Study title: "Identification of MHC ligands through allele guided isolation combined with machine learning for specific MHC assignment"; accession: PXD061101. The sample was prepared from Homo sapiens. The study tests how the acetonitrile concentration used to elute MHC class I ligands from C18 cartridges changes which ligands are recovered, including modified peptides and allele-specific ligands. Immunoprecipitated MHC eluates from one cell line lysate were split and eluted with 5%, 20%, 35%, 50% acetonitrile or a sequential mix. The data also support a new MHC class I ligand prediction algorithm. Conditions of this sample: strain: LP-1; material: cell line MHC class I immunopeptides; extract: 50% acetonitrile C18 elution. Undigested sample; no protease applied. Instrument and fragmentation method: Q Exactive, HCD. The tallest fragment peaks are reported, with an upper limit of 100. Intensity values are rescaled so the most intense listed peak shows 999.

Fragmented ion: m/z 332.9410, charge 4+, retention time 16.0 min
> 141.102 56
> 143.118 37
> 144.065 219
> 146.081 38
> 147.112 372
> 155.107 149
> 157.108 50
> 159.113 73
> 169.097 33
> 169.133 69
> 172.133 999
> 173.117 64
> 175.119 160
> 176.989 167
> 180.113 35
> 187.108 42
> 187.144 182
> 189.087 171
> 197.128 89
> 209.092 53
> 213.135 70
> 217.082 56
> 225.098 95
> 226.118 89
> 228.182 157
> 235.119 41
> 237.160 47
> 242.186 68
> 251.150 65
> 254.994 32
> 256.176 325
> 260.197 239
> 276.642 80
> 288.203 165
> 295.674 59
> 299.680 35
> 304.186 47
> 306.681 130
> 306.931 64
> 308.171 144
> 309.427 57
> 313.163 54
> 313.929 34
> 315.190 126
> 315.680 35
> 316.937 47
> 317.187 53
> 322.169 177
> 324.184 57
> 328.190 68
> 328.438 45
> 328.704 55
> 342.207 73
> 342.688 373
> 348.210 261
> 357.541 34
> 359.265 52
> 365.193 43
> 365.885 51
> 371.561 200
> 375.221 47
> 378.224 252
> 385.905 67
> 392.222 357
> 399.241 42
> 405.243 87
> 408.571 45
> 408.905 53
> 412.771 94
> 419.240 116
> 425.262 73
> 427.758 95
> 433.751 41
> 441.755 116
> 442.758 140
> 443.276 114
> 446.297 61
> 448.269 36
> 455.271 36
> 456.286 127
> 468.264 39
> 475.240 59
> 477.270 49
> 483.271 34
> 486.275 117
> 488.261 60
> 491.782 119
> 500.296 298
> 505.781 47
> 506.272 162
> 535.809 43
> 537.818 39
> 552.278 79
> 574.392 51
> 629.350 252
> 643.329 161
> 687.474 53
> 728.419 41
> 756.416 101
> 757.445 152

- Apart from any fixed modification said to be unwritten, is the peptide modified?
  No modifications to list.

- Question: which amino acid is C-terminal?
  Arginine, R.

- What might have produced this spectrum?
  1. DTINKKGFHIR | 99%

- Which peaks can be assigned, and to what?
  157.108 is y1-H2O+; 175.119 is y1+; 189.087 is a2+; 213.135 is y3++; 217.082 is b2+; 288.203 is y2+; 304.186 is y10++++; 328.438 is precursor-H2O++++; 371.561 is y9+++; 405.243 is y10+++; 425.262 is y3+; 443.276 is y7++; 491.782 is y8-NH3++; 500.296 is y8++; 629.350 is y5+; 757.445 is y6+
Probable second peptide in the scan: RVYSHLKSVLK, 4+, precursor 333.20. Ions: 147.112 is y1+; 256.176 is b2+; 260.197 is y2+; 359.265 is y3+; 419.240 is b3+; 446.297 is y4+; 506.272 is b4+; 574.392 is y5+; 643.329 is b5+; 687.474 is y6+; 756.416 is b6+